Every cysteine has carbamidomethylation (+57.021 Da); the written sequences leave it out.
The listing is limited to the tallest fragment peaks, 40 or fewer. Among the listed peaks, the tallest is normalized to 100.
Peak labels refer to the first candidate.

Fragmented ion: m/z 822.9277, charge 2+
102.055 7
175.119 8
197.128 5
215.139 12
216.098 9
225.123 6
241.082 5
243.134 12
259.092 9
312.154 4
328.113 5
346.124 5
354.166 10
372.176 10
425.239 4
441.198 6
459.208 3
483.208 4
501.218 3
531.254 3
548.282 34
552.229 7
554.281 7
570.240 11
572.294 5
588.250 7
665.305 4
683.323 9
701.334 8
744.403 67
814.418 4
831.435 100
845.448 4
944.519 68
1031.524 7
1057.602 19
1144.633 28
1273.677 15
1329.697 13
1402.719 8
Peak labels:
- a1, 102.055
- y1, 175.119
- PV internal, 197.128
- a2, 215.139
- b2-H2O, 225.123
- EE-H2O internal, 241.082
- b2, 243.134
- EE internal, 259.092
- EES-H2O internal, 328.113
- EES internal, 346.124
- b3-H2O, 354.166
- b3, 372.176
- LEES internal, 459.208
- b4-H2O, 483.208
- b4, 501.218
- y4-NH3, 531.254
- y4, 548.282
- b5-H2O, 570.240
- b5, 588.250
- b6-H2O, 683.323
- b6, 701.334
- y6, 744.403
- b7, 814.418
- y7, 831.435
- y8, 944.519
- y9, 1057.602
- y10, 1144.633
- y11, 1273.677
- y12, 1402.719
Interpretation: ELEESLLSPVPFER, 99%
Modified residues: none
Formula: C74H117N17O25
Theoretical neutral mass: 1643.8407 Da
Error: +0.1 ppm
Explained intensity: 87%
From protein: Nuclear pore complex protein Nup155a (NbNup155a, W6JLG5)
Position in protein: 1472-1485
Order not fixed by the main ion series: E1-L2, P9-V10, P11-E13

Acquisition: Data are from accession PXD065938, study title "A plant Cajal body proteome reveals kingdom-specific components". Source species: Nicotiana benthamiana. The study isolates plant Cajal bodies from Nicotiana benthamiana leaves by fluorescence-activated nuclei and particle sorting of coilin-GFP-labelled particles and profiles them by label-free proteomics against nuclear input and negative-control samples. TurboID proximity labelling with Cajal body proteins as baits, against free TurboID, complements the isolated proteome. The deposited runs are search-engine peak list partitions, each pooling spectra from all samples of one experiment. Recorded for this sample: material: leaf nuclear fractions and isolated Cajal bodies; extract: fluorescence-activated sorted nuclei and particles, crosslink reversed; method: label-free, Orbitrap Exploris 480, top20 HCD; pooled peak list. The peptides come from proteins digested with trypsin. Where isotope peaks gave a fragment's charge, it was converted to its singly charged m/z.